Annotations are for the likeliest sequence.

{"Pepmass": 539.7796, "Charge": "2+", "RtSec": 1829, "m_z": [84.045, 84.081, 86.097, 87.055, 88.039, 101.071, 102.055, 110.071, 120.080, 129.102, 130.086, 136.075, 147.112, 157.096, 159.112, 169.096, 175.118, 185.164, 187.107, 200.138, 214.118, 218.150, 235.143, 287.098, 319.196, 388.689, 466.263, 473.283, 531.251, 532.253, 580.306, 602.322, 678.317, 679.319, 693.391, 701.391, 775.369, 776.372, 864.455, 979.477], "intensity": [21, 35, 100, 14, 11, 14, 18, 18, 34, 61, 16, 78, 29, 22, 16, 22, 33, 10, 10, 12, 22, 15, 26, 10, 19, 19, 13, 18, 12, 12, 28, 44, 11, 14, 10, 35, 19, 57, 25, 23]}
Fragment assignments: 84.081 is immonium K-NH3 | 86.097 is immonium L/I | 87.055 is immonium N | 88.039 is immonium D | 120.080 is immonium F | 129.102 is a2+ | 130.086 is y1-NH3+ | 147.112 is y1+ | 157.096 is b2+ | 200.138 is y2-H2O+ | 218.150 is y2+ | 287.098 is internal GDN | 319.196 is y3+ | 466.263 is y4+ | 580.306 is y5+ | 693.391 is y6+ | 979.477 is y9+
Ranking:
* VGDNINFTAK, 0.99
PTMs: none; Elemental formula: C47H75N13O16; Error: -0.8 ppm; Bond coverage: 8 of 9; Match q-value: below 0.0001; Protein: Uncharacterized protein (PTTT1_LOCUS44827, A0A8J9XBC8); Position in protein: 58-67; Taxon: Phaeodactylum tricornutum; Measured neutral mass: 1077.545 Da; Order not fixed by the main ion series: D3-N4

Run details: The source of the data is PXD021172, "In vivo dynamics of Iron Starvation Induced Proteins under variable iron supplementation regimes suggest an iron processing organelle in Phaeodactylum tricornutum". organism=Phaeodactylum tricornutum. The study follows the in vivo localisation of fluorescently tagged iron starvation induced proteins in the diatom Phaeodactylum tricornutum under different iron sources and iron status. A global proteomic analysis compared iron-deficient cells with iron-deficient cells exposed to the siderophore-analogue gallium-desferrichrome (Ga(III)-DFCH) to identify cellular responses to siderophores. Cells grown in Mf medium, then 3 days iron-deficient ± 1 µM Ga(III)-DFCH; sonication with digitonin, acetone precipitation, trypsin digestion, ZipTip desalting; nanoLC C18 50 cm, 2 h gradient, Q Exactive Plus, HCD Top20 DDA. Recorded for this sample: material: cells. Proteolysis was carried out with trypsin. Note that the instrument was Q Exactive Plus.